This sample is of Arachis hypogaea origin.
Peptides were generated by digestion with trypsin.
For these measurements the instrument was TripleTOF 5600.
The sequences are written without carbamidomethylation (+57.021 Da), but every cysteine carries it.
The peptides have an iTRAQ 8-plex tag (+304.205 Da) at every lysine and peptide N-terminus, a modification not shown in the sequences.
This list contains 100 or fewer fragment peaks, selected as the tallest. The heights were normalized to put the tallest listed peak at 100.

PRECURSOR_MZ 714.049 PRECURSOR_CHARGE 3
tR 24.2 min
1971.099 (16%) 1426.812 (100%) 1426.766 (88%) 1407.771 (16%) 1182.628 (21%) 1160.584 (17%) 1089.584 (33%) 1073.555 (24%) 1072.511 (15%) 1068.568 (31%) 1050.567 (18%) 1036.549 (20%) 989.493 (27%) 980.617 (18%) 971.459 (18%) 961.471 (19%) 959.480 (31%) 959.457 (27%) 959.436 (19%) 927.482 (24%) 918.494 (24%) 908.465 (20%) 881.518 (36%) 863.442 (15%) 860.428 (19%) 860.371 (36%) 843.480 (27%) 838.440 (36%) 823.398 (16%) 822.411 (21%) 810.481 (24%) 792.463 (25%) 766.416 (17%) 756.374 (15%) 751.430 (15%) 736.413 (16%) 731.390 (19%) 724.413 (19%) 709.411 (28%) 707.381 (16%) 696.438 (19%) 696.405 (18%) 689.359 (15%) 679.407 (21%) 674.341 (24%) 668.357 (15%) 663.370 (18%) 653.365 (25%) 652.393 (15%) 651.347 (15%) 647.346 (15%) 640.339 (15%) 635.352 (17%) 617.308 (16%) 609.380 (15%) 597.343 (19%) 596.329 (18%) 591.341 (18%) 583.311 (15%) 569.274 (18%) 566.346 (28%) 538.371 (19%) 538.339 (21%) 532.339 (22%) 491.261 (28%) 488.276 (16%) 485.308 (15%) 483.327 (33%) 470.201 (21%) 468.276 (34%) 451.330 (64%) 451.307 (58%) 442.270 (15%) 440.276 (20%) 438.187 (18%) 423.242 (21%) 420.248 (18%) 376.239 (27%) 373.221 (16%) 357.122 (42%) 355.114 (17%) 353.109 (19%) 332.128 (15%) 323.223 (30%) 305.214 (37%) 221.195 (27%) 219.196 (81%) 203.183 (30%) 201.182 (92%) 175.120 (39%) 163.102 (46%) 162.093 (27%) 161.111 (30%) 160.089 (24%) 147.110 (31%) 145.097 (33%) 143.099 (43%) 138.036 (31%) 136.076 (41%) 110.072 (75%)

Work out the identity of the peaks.
immonium Y (136.076), intact tag (305.214), a1 (440.276), b1 (468.276), y2 (566.346), b2 (596.329), y3 (653.365), y4-NH3 (707.381), b3 (709.411), y4 (724.413), b4-H2O (792.463), b4 (810.481), y5-NH3 (822.411), b5 (881.518), y6-H2O (908.465), b7-NH3 (1050.567), y7 (1073.555), y8 (1160.584)

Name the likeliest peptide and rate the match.
YQITAVSFSDASDK
Chance of being right: 0.99

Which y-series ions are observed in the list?
y2, y3, y4, y7 and y8.

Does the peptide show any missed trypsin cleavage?
No, none.